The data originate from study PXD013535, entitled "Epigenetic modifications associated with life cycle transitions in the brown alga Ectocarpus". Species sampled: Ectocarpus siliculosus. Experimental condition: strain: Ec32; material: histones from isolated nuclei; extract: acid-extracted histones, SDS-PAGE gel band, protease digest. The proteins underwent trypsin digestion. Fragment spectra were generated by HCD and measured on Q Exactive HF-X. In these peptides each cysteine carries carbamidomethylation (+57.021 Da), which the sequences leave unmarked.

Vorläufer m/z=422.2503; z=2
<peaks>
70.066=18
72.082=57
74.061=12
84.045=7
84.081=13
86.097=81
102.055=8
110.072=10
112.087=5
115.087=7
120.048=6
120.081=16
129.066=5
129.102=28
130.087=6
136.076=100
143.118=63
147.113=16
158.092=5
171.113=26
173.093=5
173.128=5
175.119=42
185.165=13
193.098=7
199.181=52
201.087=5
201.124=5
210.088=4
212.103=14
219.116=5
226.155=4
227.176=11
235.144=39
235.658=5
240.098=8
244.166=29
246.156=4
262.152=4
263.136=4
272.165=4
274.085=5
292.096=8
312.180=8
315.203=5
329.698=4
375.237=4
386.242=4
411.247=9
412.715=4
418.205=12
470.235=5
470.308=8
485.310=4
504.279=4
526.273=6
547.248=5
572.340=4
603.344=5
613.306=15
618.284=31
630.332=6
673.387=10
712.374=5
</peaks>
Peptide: AVTSVAAPK (99%)
Mods: none
Formula: C37H66N10O12
Error: -0.1 ppm
Bond coverage: 7 of 8
Protein match: Adaptor protein ClpS core domain-containing protein (Esi_0220_0015, D8LIM3)
Organism: Ectocarpus siliculosus
Neutral mass: 842.486 Da
Order taken from the database: A1-V2
Marked peaks:
143.12 a2
72.08 V immonium
244.17 y2
129.10 y1-18
171.11 b2
70.07 P immonium
147.11 y1
84.08 K-17 immonium
74.06 T immonium
673.39 y7
130.09 y1-17
315.20 y3
272.17 b3
572.34 y6
386.24 y4
485.31 y5
226.16 y2-18
Probably co-isolated: YVGSM(+15.99)VSDVHR (3+, m/z 422.54): y1 175.12, y2 312.18, y3 411.25, y4 526.27, y5 613.31, y6 712.37